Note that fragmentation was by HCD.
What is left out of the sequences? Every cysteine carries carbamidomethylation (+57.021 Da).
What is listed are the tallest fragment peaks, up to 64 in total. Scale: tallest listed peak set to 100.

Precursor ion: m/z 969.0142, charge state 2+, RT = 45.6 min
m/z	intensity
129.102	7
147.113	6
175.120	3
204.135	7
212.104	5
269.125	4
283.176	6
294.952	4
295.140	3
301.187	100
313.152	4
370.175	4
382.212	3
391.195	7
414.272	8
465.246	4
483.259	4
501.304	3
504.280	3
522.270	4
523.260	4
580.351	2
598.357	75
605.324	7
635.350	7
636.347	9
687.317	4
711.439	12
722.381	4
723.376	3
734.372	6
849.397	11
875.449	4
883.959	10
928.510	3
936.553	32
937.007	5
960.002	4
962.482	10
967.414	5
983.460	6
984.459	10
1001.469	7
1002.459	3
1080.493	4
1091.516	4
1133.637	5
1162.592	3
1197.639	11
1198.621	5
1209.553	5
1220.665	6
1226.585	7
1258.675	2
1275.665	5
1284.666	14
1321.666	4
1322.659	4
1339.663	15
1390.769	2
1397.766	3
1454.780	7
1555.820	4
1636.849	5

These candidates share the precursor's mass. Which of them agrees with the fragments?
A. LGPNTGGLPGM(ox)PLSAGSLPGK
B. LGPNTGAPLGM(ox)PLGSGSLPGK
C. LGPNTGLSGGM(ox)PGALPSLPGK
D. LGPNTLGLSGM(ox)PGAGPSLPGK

The answer is C. The b and y ion matches total 12 for A, 12 for B, 20 for C and 14 for D.

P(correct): 99%
Ions assigned: 301.19 [y3]; 598.36 [y6]; 936.55 [y10]; 1339.66 [b15]; 1284.67 [y14]; 711.44 [y7]; 1197.64 [y13]; 984.46 [b11-17]; 883.96 [y19(2+)]; 636.35 [b7-17]; 414.27 [y4]; 635.35 [b7-18]; 1454.78 [y16]; 1001.47 [b11]; 129.10 [y1-18]; 1226.59 [b14]; 204.14 [y2]; 147.11 [y1]; 983.46 [b11-18]; 283.18 [y3-18]; 1220.67 [y14-64]; 1133.64 [y13-64]; 212.10 [int PN]; 1636.85 [b18]; 1275.67 [b15-64]; 1209.55 [b14-17]; 960.00 [parent-18(2+)]; 523.26 [b6-17]; 875.45 [y19-17(2+)]; 465.25 [b5-18]; 522.27 [b6-18]; 1555.82 [y17]; 370.18 [int GPNT]; 269.13 [int GPN]; 483.26 [b5]; 1322.66 [b15-17]; 722.38 [b8-18]; 313.15 [int PNT]; 1321.67 [b15-18]; 723.38 [b8-17]; 501.30 [y5]; 295.14 [int PNT-18]; 1162.59 [b14-64]; 382.21 [b4]; 1397.77 [y15]; 580.35 [y6-18]; 1390.77 [y16-64]